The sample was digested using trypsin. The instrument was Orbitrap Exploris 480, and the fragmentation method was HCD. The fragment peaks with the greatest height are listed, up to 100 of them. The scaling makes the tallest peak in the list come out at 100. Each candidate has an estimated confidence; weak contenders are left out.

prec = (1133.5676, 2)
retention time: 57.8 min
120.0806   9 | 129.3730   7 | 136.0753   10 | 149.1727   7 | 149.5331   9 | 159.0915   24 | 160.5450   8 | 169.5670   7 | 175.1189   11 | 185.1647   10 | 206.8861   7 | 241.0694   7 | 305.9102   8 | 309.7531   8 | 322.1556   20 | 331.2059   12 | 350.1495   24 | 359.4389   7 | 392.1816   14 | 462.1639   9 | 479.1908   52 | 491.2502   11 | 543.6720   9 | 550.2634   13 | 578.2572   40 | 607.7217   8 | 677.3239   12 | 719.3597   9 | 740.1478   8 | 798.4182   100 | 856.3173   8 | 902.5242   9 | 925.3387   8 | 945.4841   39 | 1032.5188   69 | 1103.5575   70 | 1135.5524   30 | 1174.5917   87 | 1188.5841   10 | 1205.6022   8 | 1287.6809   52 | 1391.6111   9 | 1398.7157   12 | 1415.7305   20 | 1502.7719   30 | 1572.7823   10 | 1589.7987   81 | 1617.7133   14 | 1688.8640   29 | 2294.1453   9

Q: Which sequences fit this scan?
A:
- WYEVVSSQLAASFPGNAQGVR: very strong

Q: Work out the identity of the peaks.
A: 798.4182 (y8+), 1174.5917 (y12+), 1589.7987 (y16+), 1103.5575 (y11+), 1032.5188 (y10+), 1287.6809 (y13+), 479.1908 (b3+), 578.2572 (b4+), 945.4841 (y9+), 1502.7719 (y15+), 1688.8640 (y17+), 350.1495 (b2+), 159.0915 (imm. W), 322.1556 (a2+), 1415.7305 (y14+), 392.1816 (internal YEV), 550.2634 (a4+), 1398.7157 (y14-NH3+), 331.2059 (y3+), 677.3239 (b5+), 175.1189 (y1+), 491.2502 (internal YEVV), 136.0753 (imm. Y), 1572.7823 (y16-NH3+), 120.0806 (imm. F)

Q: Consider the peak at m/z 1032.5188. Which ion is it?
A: The ion y10+ accounts for m/z 1032.5188: the last 10 residues (SFPGNAQGVR), charge 1+.